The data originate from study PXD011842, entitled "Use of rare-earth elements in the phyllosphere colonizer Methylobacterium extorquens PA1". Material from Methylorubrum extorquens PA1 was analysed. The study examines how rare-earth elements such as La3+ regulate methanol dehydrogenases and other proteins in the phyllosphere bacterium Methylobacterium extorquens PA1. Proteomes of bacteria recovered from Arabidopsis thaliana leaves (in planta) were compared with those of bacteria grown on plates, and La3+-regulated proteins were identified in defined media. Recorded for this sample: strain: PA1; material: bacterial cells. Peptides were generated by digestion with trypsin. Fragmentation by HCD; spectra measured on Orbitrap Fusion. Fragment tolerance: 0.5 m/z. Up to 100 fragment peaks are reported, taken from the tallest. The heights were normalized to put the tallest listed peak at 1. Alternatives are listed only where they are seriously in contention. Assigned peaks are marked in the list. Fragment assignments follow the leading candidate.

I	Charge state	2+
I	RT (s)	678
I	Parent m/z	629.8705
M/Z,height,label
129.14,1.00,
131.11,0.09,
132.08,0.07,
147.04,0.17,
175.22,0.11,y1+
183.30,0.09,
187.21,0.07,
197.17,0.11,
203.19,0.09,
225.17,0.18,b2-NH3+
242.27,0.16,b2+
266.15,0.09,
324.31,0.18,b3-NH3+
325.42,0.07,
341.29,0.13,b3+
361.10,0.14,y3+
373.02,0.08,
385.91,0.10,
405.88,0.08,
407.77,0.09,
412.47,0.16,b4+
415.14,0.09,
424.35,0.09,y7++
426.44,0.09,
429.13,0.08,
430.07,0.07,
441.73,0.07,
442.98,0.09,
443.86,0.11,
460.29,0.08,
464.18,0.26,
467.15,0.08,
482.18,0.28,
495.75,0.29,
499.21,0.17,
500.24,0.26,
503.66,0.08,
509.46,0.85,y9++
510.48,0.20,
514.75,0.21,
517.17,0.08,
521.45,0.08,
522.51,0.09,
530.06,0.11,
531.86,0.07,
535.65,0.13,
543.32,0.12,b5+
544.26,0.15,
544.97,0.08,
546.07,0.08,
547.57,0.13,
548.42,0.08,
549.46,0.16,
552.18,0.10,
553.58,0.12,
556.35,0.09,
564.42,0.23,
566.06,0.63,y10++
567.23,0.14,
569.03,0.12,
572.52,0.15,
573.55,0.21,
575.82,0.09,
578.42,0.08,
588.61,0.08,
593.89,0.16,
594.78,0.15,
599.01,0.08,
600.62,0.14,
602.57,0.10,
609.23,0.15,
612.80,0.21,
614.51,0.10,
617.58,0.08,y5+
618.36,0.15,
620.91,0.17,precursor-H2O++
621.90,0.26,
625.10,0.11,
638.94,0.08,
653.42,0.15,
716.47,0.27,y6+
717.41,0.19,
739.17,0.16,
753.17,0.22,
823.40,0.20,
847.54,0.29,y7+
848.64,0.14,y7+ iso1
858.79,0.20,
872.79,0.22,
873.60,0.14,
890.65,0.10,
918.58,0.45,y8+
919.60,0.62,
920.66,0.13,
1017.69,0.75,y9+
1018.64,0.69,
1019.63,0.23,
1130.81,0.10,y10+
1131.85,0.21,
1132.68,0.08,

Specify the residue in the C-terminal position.
Arginine, written R.

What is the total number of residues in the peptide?
11 amino acid residues.

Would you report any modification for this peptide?
The answer is no.

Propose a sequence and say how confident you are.
KIVAMVQKGER
Confidence: secure
Could also be: nothing close